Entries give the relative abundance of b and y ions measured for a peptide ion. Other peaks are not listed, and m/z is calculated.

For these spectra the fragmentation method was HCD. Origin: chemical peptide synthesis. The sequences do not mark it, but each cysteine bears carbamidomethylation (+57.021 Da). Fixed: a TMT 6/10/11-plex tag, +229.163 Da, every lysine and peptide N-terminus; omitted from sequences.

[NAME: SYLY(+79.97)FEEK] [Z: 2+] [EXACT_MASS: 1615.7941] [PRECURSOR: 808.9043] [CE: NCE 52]
317.202: 100% [b1], 376.276: 17% [y1], 480.266: 56% [b2],
505.318: 7% [y2], 593.350: 22% [b3], 634.361: 2% [y3],
781.429: 1% [y4], 836.379: 2% [b4]

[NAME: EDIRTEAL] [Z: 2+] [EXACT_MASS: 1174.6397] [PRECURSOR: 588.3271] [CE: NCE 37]
132.102: 10% [y1], 203.139: 9% [y2], 359.213: 10% [b1],
372.216: 14% [b4²⁺], 422.740: 2% [b5²⁺], 474.240: 100% [b2],
487.261: 19% [b6²⁺], 522.780: 7% [b7²⁺], 587.324: 11% [b3],
589.330: 91% [y5], 702.414: 79% [y6], 817.441: 6% [y7]

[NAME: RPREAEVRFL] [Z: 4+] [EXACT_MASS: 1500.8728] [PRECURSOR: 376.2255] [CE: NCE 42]
132.102: 51% [y1], 193.639: 49% [b1²⁺], 213.813: 28% [b3³⁺],
242.166: 11% [b2²⁺], 256.827: 55% [b4³⁺], 279.170: 29% [y2],
280.506: 20% [b5³⁺], 320.216: 23% [b3²⁺], 323.521: 100% [b6³⁺],
367.713: 20% [y6²⁺], 384.738: 9% [b4²⁺], 386.271: 20% [b1],
420.256: 25% [b5²⁺], 432.235: 5% [y7²⁺], 435.271: 55% [y3],
483.324: 15% [b2], 484.777: 97% [b6²⁺], 534.340: 71% [y4],
558.812: 23% [y9²⁺], 663.382: 15% [y5], 734.420: 26% [y6],
863.462: 6% [y7]

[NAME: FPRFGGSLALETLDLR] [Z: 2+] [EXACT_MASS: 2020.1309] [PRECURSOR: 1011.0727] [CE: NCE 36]
175.119: 23% [y1], 288.203: 100% [y2], 377.239: 14% [b1],
403.230: 2% [y3], 581.832: 4% [b9²⁺], 617.362: 8% [y5],
630.393: 3% [b3], 638.374: 2% [b10²⁺], 702.896: 10% [b11²⁺],
753.419: 7% [b12²⁺], 809.961: 1% [b13²⁺], 822.957: 5% [y15²⁺],
859.488: 1% [y7], 867.475: 16% [b14²⁺], 924.017: 2% [b15²⁺],
930.525: 2% [y8], 1091.620: 1% [b8], 1130.642: 1% [y10],
1162.657: 1% [b9], 1244.684: 1% [y12], 1391.753: 2% [y13],
1404.784: 1% [b11]

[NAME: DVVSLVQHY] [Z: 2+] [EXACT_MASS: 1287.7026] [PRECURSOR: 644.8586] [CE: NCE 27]
182.081: 1% [y1], 319.140: 47% [y2], 345.197: 3% [b1],
444.266: 2% [b2], 447.199: 8% [y3], 543.334: 7% [b3],
546.267: 3% [y4], 554.322: 44% [b8²⁺], 630.366: 11% [b4],
743.450: 37% [b5], 746.383: 2% [y6], 842.518: 57% [b6],
845.452: 1% [y7], 944.520: 2% [y8], 970.577: 100% [b7]

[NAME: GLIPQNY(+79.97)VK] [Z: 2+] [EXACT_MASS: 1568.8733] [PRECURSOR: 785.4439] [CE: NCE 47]
287.192: 79% [b1], 376.276: 31% [y1], 400.276: 100% [b2],
475.344: 10% [y2], 513.360: 28% [b3], 718.374: 2% [y3],
738.471: 2% [b5], 832.417: 3% [y4], 852.514: 2% [b6],
1057.528: 3% [y6]

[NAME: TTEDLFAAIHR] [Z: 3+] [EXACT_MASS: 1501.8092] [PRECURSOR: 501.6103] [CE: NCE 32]
156.593: 1% [y2²⁺], 175.119: 13% [y1], 213.135: 3% [y3²⁺],
248.653: 6% [y4²⁺], 284.172: 9% [y5²⁺], 312.178: 13% [y2],
331.218: 2% [b1], 357.706: 8% [y6²⁺], 414.248: 3% [y7²⁺],
425.262: 19% [y3], 432.266: 5% [b2], 496.299: 47% [y4],
561.308: 10% [b3], 567.336: 73% [y5], 676.335: 100% [b4],
714.405: 32% [y6], 789.419: 73% [b5], 827.489: 2% [y7],
936.488: 9% [b6], 1007.525: 3% [b7], 1078.562: 3% [b8]